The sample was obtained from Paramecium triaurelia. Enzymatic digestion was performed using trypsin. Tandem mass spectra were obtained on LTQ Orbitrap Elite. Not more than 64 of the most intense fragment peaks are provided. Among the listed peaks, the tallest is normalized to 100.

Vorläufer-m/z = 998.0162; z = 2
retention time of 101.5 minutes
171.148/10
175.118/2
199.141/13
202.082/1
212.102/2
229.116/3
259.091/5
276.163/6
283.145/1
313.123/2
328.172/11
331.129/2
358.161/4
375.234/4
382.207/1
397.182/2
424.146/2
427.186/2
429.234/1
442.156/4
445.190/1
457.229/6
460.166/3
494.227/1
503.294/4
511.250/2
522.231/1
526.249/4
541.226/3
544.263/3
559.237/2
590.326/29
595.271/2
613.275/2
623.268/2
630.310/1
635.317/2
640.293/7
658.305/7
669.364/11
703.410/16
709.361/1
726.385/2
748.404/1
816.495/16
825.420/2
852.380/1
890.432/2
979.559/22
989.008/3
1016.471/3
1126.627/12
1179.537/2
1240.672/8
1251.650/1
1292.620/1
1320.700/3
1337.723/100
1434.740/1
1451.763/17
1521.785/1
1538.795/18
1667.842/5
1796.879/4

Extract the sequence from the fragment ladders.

With m/z 998.0162 and charge 2+, the precursor has a neutral mass of 1994.018 Da.

y ions, from the C-terminus, starting at water plus a proton (19.018):
y1 175.118: +156.100 = R
y2 276.163: +101.045 = T
y3 375.234: +99.071 = V
y4 503.294: +128.060 = Q
y5 590.326: +87.032 = S
y6 703.410: +113.084 = L/I
y7 816.495: +113.085 = L/I
y8 979.559: +163.064 = Y
y9 1126.627: +147.068 = F
y10 1240.672: +114.045 = N
y11 1337.723: +97.051 = P
y12 1451.763: +114.040 = N
y13 1538.795: +87.032 = S
y14 1667.842: +129.047 = possibly E
y15 1796.879: +129.037 = E
Mass difference, last y ion to MH+: 198.15 = possibly V + V

b ladder from the N-terminus, baseline proton = 1.007:
b2 199.141: +198.134 = possibly V + V
b4 457.229: +258.088 = possibly E + E
b5 544.263: +87.034 = S
b6 658.305: +114.042 = N
b? 1016.471: +358.166 = a gap of unknown composition
b? 1179.537: +163.066 = Y
b? 1292.620: +113.083 = L/I

These singly charged ions give only part of the sequence: [198.134 Da]E[129.047 Da]SNPNFYLLSQVTR. I and L are not distinguished.

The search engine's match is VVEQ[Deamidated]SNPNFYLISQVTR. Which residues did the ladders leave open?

198.134: VV, 198.137 by calculation
129.047: Q[Deamidated], 129.043 by calculation
The peptide's calculated mass is 1994.011 Da.

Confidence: 0.99
Peak labels:
- a2, 171.148
- y1, 175.118
- b2, 199.141
- int SN, 202.082
- int NP, 212.102
- int EQ[Deamidated], 259.091
- y2, 276.163
- int VEQ[Deamidated], 358.161
- y3, 375.234
- a4, 429.234
- int VEQ[Deamidated]S, 445.190
- b4, 457.229
- int EQ[Deamidated]SN, 460.166
- y4, 503.294
- int PNFY, 522.231
- b5-H2O, 526.249
- b5, 544.263
- y5, 590.326
- a6, 630.310
- int PNFYL, 635.317
- b6-H2O, 640.293
- b6, 658.305
- y11^2+, 669.364
- y6, 703.410
- y12^2+, 726.385
- int PNFYLI, 748.404
- y7, 816.495
- y14-H2O^2+, 825.420
- b8-NH3, 852.380
- y15-NH3^2+, 890.432
- y8, 979.559
- precursor-H2O^2+, 989.008
- b9, 1016.471
- y9, 1126.627
- b10, 1179.537
- y10, 1240.672
- b11, 1292.620
- y11-NH3, 1320.700
- y11, 1337.723
- y12-NH3, 1434.740
- y12, 1451.763
- y13-NH3, 1521.785
- y13, 1538.795
- y14, 1667.842
- y15, 1796.879